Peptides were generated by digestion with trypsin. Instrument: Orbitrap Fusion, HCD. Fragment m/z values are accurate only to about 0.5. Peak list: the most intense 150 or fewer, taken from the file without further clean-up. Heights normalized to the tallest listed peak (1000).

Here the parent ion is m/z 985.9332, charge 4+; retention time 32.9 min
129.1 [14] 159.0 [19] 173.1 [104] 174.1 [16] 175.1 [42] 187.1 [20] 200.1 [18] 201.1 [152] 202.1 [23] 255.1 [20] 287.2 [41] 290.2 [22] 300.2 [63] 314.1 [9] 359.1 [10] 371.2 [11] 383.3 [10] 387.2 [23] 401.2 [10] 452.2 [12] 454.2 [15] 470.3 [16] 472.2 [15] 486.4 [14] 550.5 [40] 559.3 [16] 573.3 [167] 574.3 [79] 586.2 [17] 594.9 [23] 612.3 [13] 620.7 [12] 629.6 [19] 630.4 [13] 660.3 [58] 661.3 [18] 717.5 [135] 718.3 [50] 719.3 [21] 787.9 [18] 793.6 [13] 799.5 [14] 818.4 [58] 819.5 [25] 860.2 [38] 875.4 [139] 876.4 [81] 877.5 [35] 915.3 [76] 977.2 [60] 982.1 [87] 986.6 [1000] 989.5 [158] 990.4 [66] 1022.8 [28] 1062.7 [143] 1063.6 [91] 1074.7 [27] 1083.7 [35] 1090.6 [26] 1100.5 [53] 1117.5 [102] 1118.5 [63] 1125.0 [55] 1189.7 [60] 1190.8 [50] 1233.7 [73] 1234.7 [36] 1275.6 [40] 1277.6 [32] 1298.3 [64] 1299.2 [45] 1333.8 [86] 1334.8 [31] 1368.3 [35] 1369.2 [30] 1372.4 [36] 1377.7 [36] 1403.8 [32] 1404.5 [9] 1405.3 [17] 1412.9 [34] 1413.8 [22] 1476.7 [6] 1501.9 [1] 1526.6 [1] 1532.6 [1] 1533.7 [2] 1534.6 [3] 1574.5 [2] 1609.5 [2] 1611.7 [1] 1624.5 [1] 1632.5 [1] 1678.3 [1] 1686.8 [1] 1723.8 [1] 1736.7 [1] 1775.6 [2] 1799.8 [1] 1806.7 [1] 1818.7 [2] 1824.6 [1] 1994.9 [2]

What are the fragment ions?
159.0 (imm(W)) | 173.1 (a2) | 175.1 (y1) | 201.1 (b2) | 287.2 (y4++) | 290.2 (y2) | 300.2 (b3) | 359.1 (y6++) | 387.2 (b4) | 470.3 (b5-H2O) | 559.3 (y10++) | 573.3 (y4) | 574.3 (y4 isotope) | 594.9 (y11++) | 660.3 (y5) | 661.3 (y5 isotope) | 717.5 (y6) | 718.3 (y6 isotope) | 818.4 (y7) | 819.5 (y7 isotope) | 875.4 (y8) | 876.4 (y8 isotope) | 989.5 (y9) | 990.4 (y9 isotope) | 1022.8 (b31+++) | 1062.7 (b21++) | 1100.5 (y10-NH3) | 1117.5 (y10) | 1118.5 (y10 isotope) | 1189.7 (b24++) | 1233.7 (b25++) | 1275.6 (y12) | 1298.3 (b26++) | 1333.8 (b27++) | 1368.3 (b28-H2O++) | 1403.8 (b29-H2O++) | 1412.9 (b29++) | 1476.7 (b30++) | 1994.9 (b20)

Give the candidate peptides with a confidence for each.
SLVSTTSSSGSSRDSHSAMEEPTGSEASAQNGTGSPWDR
Match confidence: very high